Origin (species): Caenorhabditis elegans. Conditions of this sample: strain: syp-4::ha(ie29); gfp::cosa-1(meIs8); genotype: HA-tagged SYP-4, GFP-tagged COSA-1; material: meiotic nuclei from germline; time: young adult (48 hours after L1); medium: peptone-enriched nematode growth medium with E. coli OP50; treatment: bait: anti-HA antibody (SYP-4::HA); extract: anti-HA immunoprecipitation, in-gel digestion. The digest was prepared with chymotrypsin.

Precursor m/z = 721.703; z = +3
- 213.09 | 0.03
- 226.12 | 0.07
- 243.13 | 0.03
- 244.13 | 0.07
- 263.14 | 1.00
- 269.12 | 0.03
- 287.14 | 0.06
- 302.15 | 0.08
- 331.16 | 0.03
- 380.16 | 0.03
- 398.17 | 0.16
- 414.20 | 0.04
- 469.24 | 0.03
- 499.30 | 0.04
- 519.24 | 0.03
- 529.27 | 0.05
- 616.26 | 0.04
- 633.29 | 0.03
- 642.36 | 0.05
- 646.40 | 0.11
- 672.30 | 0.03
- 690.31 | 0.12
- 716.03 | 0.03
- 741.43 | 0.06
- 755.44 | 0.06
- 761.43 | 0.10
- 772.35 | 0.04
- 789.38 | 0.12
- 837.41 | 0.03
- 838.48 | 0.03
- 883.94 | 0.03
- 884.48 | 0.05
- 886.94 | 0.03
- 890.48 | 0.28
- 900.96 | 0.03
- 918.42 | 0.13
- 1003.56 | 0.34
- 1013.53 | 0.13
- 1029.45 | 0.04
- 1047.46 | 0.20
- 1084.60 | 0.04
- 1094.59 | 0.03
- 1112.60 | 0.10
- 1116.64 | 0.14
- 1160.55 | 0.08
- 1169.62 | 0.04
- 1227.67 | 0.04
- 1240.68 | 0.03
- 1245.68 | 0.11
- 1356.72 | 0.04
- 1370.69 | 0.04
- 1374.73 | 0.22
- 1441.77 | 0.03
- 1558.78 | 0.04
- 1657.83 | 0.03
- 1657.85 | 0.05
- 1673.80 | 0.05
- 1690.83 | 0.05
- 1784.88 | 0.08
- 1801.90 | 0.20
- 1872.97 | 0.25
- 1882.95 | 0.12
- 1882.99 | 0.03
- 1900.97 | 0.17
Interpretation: KDSTSNGVEELLEDRKVPF
Reliability: 0.99
PTMs: none | Molecular formula: C93H151N25O34 | Explained intensity: 76% | Backbone bonds with an ion: 15 of 18 | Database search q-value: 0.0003 | Taxon: Caenorhabditis elegans
Fragment matches:
b2-H2O 226.12
EL internal 243.13
b2 244.13
y2 263.14
b3 331.16
b4-H2O 414.20
DRKV internal 499.30
b5 519.24
EDRK internal 529.27
b6-NH3 616.26
b6 633.29
y5 646.40
b7-H2O 672.30
b7 690.31
precursor-NH3+++ 716.03
y6 761.43
b8-NH3 772.35
b8 789.38
b15++ 837.41
y7 890.48
b9 918.42
y8 1003.56
b10-H2O 1029.45
b10 1047.46
y9 1116.64
b11 1160.55
y10-H2O 1227.67
y10 1245.68
y11-H2O 1356.72
y11 1374.73
b15 1673.80
b16-NH3 1784.88
b16 1801.90
a17 1872.97
b17-H2O 1882.95
b17 1900.97